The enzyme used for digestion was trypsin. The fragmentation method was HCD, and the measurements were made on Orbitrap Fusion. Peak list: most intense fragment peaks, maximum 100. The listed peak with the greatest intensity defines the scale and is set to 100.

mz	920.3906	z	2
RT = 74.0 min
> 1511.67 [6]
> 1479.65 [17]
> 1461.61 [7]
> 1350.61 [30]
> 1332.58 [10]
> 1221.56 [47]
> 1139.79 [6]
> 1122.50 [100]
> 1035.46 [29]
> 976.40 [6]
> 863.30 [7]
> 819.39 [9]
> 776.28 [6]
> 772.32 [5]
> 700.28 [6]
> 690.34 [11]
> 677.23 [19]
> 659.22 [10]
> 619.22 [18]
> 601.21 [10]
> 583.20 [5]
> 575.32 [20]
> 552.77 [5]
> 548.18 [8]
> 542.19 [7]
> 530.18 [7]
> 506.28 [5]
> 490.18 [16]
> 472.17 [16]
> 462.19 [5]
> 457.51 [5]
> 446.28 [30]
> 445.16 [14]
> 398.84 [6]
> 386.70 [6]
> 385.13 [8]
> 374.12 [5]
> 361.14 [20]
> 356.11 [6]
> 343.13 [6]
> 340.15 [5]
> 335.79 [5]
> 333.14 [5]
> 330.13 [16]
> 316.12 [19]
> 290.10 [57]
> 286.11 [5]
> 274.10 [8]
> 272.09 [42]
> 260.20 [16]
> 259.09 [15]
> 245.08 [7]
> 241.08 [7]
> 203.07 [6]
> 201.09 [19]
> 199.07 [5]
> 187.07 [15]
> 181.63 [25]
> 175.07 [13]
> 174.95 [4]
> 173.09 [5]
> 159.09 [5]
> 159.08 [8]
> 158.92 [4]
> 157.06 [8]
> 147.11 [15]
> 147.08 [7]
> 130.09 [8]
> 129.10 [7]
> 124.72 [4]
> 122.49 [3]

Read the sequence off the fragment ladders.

For the precursor at m/z 920.3906 in charge state 2+, the neutral mass is 1838.767 Da.

Start at 19.018 (water plus a proton) and follow the y series from the C-terminus:
y1 147.11: +128.09 = K
y2 260.20: +113.09 = L/I
y3 446.28: +186.08 = W
y4 575.32: +129.04 = E
y5 690.34: +115.02 = D
y6 819.39: +129.05 = E
y8 1035.46: +216.07 = maybe D + T, or E + S; order not shown
y9 1122.50: +87.04 = S
y10 1221.56: +99.06 = V
y11 1350.61: +129.05 = E
y12 1479.65: +129.04 = E
What is left from the last y ion to MH+: 360.12 = a gap (residues unknown)

Reading from the N-terminal end, the b series starts at a proton (1.007):
b2 175.07: +174.06 = maybe A + C, or S + S; order not shown
b3 290.10: +115.03 = D
b4 361.14: +71.04 = A
b5 490.18: +129.04 = E
b6 619.22: +129.04 = E

Reading, N- to C-terminus: [174.06]DAEEVS[216.07]EDEWLK (unresolved stretches are given as masses). L stands for leucine or isoleucine, which have the same mass.

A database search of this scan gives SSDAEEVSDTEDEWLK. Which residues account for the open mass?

174.06 Da is SS, whose residues add up to 174.064.
216.07 Da is DT, whose residues add up to 216.075.
The whole peptide comes to 1838.769 Da, against 1838.767 measured.

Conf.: 99%
Identified fragments: 147.11 = y1+; 260.20 = y2+; 446.28 = y3+; 575.32 = y4+; 690.34 = y5+; 819.39 = y6+; 1035.46 = y8+; 1122.50 = y9+; 1221.56 = y10+; 1350.61 = y11+; 1479.65 = y12+; 175.07 = b2+; 290.10 = b3+; 361.14 = b4+; 490.18 = b5+; 619.22 = b6+; 129.10 = y1-H2O+; 130.09 = y1-NH3+; 1332.58 = y11-H2O+; 157.06 = b2-H2O+; 272.09 = b3-H2O+; 343.13 = b4-H2O+; 472.17 = b5-H2O+; 601.21 = b6-H2O+; 700.28 = b7-H2O+; 147.08 = a2+; 333.14 = a4+; 462.19 = a5+; 159.08 = int DA-CO; 173.09 = int AE-CO; 187.07 = int DA; 201.09 = int AE; 203.07 = int SD; 241.08 = int EE-H2O; 245.08 = int ED; 259.09 = int EE; 274.10 = int SDA; 316.12 = int DAE; 330.13 = int AEE; 445.16 = int DAEE; 159.09 = imm. W